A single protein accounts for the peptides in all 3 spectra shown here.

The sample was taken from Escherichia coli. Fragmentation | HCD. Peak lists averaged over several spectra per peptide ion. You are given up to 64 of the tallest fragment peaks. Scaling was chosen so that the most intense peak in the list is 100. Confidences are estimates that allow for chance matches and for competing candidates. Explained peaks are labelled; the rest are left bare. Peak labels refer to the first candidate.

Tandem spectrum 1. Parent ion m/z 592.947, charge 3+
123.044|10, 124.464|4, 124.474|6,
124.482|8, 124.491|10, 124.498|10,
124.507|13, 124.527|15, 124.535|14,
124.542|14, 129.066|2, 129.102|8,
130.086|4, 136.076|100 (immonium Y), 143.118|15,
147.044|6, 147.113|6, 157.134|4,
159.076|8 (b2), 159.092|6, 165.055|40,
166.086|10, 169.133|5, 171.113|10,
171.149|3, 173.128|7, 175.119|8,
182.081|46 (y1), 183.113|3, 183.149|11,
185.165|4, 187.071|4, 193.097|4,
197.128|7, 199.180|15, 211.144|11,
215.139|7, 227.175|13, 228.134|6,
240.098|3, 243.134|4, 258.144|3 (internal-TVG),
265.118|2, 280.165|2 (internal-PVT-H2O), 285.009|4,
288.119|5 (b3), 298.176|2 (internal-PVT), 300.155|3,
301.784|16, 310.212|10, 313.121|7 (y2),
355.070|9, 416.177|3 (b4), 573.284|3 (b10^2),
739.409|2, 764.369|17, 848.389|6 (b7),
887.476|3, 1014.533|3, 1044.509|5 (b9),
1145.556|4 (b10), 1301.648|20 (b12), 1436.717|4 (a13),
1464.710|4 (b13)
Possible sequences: {"TGEQFERPVTVGYMY": "almost certain, 99%"}

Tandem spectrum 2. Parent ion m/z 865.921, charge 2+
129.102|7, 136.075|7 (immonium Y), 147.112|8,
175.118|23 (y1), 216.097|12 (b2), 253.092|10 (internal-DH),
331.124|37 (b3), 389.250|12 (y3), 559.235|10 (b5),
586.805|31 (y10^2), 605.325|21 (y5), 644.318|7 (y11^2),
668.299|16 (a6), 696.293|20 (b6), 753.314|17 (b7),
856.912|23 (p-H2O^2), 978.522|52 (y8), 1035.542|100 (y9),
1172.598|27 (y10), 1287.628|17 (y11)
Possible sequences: {"TNDLDHGPYISETLR": "almost certain, 99%"}

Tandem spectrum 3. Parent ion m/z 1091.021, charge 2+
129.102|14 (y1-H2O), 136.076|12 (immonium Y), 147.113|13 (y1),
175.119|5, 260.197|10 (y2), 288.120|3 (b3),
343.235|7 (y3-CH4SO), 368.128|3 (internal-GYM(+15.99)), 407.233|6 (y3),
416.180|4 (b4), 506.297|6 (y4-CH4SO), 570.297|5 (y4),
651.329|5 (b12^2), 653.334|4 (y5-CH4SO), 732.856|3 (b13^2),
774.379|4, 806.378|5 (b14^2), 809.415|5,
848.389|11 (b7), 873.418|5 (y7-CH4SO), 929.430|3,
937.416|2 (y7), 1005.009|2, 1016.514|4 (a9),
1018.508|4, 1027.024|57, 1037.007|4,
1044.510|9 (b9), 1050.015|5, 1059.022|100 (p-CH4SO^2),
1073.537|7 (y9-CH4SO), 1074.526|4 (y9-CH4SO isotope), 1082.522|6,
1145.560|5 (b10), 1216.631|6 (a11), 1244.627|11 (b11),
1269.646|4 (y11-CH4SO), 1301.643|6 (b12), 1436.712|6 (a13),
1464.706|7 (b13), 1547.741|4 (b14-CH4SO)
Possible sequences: {"TGEQFERPVTVGYM(+15.99)YM(+15.99)LK": "almost certain, 99%"}

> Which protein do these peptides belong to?
DNA-directed RNA polymerase subunit beta (rpoB, P0A8V2).

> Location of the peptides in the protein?
TNDLDHGPYISETLR (338-352), TGEQFERPVTVGYMY (1217-1231), TGEQFERPVTVGYMYMLK (1217-1234).

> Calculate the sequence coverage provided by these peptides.
The peptides include 33 of the 1342 residues of the protein (2%).